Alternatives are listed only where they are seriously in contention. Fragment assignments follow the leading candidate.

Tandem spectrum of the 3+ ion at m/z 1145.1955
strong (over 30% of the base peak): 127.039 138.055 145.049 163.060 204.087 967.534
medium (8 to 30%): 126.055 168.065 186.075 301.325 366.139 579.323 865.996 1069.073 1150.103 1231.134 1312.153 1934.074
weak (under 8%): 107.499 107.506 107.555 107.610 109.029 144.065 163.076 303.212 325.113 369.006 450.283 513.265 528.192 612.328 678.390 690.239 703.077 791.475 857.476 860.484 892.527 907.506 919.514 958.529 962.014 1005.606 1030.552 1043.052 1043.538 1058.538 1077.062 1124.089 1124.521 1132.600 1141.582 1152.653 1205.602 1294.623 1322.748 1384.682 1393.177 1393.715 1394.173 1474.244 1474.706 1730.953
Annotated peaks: 138.055 oxonium HexNAc fragment | 144.065 oxonium HexNAc fragment | 168.065 oxonium HexNAc-2H2O | 186.075 oxonium HexNAc-H2O | 204.087 oxonium HexNAc | 303.212 y2 | 366.139 oxonium HexHexNAc | 450.283 y3 | 513.265 b5 | 528.192 oxonium Hex2HexNAc | 579.323 y4 | 612.328 b6 | 678.390 y5 | 791.475 y6 | 865.996 Y0²⁺ | 892.527 y7 | 967.534 Y1²⁺ | 1005.606 y8 | 1069.073 Y2²⁺ | 1150.103 Y3²⁺ | 1152.653 b11 | 1231.134 Y4²⁺ | 1312.153 Y5²⁺ | 1730.953 Y0 | 1934.074 Y1
Plausible peptides: {"VDGQLVN[Glycan:HexNAc2Hex8]LTLVEFRK": "fairly high"}
Order not fixed by the main ion series: V1-L5, R14-K15

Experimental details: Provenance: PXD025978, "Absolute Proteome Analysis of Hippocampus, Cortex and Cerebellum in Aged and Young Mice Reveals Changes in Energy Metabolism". Taxonomy: Mus musculus. Experimental condition: strain: C57BL/10J; extract: SDS lysate, MED FASP LysC and trypsin digest. enzyme=trypsin. For these measurements the instrument was Q Exactive HF and fragmentation was done by HCD.